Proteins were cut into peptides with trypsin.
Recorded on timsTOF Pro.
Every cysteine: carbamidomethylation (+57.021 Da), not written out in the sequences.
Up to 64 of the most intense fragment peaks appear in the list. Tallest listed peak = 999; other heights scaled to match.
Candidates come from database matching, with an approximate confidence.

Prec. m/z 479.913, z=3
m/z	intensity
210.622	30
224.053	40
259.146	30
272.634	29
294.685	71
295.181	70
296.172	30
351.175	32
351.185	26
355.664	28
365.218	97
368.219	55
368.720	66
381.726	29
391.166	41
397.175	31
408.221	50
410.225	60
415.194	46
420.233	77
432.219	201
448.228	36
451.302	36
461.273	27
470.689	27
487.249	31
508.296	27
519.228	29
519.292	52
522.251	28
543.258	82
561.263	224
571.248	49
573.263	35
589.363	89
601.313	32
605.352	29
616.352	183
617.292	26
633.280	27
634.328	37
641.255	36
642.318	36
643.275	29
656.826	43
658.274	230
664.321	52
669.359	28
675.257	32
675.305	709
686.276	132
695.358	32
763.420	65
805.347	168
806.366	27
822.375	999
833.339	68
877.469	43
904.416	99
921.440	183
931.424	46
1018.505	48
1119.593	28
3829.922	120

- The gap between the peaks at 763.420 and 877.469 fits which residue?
  For a gap of 114.049, the match is asparagine (N), with residue mass 114.043.

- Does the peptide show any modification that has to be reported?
  None.

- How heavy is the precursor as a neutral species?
  By the relation M = (m/z − 1.00728) × 3, M is 1436.717 Da.

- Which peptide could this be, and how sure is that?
  1. HKGPPVFNEQER (99%)

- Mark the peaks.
  210.622 b4++, 259.146 b5++, 415.194 y3-NH3+, 420.233 b4+, 432.219 y3+, 543.258 y4-H2O+, 561.263 y4+, 616.352 b6+, 642.318 y11-NH3++, 658.274 y5-NH3+, 675.305 y5+, 763.420 b7+, 805.347 y6-NH3+, 822.375 y6+, 877.469 b8+, 904.416 y7-NH3+, 921.440 y7+, 1018.505 y8+

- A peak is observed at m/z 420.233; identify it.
  At m/z 420.233 the ion is b4+, which denotes the first 4 residues (HKGP), charge 1+.

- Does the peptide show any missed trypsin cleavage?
  Cleavage did not occur after K2; the total is 1.

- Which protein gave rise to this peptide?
  ethanolamine-phosphate cytidylyltransferase (EDS130_LOCUS14700, A0A814GJW5, Adineta ricciae), residues 57 to 68; it is shared, with other genes numbering 1.